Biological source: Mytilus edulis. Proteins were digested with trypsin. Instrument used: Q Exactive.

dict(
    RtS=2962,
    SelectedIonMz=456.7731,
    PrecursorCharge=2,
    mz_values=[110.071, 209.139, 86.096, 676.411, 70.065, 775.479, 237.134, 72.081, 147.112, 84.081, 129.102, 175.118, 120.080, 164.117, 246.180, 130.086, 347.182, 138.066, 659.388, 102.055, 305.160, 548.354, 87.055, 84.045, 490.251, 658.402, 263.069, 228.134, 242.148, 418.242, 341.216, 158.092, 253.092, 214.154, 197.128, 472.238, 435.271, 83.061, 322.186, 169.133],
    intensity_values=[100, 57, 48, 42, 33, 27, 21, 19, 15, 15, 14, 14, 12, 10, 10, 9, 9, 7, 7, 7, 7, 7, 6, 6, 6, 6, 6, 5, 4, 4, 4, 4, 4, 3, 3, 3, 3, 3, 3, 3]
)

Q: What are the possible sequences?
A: HVQILFR [99%]

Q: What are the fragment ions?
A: 72.08 [immonium V], 84.05 [immonium Q-NH3], 86.10 [immonium L/I], 110.07 [immonium H], 120.08 [immonium F], 158.09 [y(1)-NH3], 175.12 [y(1)], 209.14 [a(2)], 214.15 [int. QI-CO], 228.13 [int. VQ], 237.13 [b(2)], 242.15 [int. QI], 305.16 [y(2)-NH3], 322.19 [y(2)], 341.22 [int. VQI], 347.18 [b(3)-H2O], 418.24 [y(3)-NH3], 435.27 [y(3)], 548.35 [y(4)], 659.39 [y(5)-NH3], 676.41 [y(5)], 775.48 [y(6)]